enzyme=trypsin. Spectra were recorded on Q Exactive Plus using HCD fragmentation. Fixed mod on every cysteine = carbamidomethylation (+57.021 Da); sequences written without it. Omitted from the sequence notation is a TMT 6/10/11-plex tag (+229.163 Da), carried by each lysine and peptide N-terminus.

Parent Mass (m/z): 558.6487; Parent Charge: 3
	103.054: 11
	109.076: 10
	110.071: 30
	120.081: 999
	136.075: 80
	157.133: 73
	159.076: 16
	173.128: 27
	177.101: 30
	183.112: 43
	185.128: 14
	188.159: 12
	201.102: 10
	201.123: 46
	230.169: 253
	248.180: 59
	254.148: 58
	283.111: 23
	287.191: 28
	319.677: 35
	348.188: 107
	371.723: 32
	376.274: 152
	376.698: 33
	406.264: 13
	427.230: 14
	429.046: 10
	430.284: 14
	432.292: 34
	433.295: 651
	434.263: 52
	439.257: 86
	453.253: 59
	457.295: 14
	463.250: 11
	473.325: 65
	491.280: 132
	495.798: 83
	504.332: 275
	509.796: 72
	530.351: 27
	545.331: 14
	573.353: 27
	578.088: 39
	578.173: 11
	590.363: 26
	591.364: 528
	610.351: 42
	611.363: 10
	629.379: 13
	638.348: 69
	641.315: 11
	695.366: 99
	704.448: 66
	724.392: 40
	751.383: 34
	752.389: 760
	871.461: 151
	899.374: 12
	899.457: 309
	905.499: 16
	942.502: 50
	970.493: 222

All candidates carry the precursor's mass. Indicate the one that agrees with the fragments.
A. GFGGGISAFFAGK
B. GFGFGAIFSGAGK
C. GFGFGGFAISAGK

C; GFGFGGFAISAGK.

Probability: 99%
Peak annotations:
ion	m/z
F immonium	120.081
int(AI-28)	157.133
int(SA)	159.076
int(IS-28)	173.128
int(IS-18)	183.112
int(AI)	185.128
int(IS)	201.123
whole tag	230.169
b1	287.191
y1	376.274
a2	406.264
y2	433.295
b2	434.263
b3	491.280
y3	504.332
y9-18(2+)	509.796
y4-18	573.353
y4	591.364
a4	610.351
b4	638.348
b5	695.366
y5	704.448
a6	724.392
b6	752.389
a7	871.461
b7	899.457
a8	942.502
b8	970.493